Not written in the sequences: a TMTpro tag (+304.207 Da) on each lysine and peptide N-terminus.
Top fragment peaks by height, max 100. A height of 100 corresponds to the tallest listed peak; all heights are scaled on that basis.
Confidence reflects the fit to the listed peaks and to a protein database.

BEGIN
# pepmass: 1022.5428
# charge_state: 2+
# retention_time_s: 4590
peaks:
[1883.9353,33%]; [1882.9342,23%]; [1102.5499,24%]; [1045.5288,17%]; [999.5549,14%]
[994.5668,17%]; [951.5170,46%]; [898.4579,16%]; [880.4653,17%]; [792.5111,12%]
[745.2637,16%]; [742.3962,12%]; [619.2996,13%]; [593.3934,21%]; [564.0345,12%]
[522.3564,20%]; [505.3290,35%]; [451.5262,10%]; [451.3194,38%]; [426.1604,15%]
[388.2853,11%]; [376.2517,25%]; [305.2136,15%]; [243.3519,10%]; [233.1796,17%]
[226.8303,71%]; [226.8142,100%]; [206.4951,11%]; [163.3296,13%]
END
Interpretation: TSNYGAFGWYAAK
Probability: 99%
Modified residues: only the fixed ones | Molecular formula: C84[13C]14H140N18[15N]4O25 | Theoretical neutral mass: 2043.0711 Da | Mass error: -0.0 ppm | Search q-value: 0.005 | Source protein: SH3b domain-containing protein (Bd0886, Q6MPG8) | Residues: 241-253 | Species: Bdellovibrio bacteriovorus | Order taken from the database: T1-A6, W9-Y10
Labelled peaks: {"y1": 451.32, "y2-17": 505.33, "b8": 1102.55, "y3": 593.39, "y2": 522.36, "b7": 1045.53, "b6": 898.46, "whole tag": 305.21, "y6": 999.55}

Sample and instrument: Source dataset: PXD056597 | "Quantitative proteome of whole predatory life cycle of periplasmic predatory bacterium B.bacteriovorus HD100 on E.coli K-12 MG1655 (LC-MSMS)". Taxon: Bdellovibrio bacteriovorus HD100. Digestion protease: trypsin. Source instrument: Orbitrap Fusion Lumos.